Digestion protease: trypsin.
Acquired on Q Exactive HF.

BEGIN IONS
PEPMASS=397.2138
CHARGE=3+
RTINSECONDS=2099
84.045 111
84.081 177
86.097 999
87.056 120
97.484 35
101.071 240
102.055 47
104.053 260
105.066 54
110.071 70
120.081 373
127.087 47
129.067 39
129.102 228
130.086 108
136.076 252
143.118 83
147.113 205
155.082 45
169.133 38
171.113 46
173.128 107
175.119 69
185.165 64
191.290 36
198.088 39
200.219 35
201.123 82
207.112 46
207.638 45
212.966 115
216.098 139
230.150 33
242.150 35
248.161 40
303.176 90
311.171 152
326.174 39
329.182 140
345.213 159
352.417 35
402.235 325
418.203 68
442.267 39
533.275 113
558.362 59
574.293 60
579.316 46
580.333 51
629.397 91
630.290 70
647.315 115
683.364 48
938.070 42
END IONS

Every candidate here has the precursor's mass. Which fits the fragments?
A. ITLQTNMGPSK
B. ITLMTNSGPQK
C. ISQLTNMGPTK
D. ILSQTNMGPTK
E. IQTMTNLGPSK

Best fit: C

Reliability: 99%
Annotation:
imm(L/I) 86.097
y4 402.235
imm(M) 104.053
imm(Q) 101.071
y1-H2O 129.102
y1 147.113
imm(K-NH3) 84.081
y3 345.213
b3-H2O 311.171
b3 329.182
int. SQ 216.098
imm(N) 87.056
y6 647.315
y5 533.275
imm(Q-NH3) 84.045
y1-NH3 130.086
a2 173.128
b2 201.123
y6-NH3 630.290
int. GP-CO 127.087
int. GP 155.082
y2 248.161
int. SQ-H2O 198.088
b4 442.267
int. QL 242.150
y2-H2O 230.150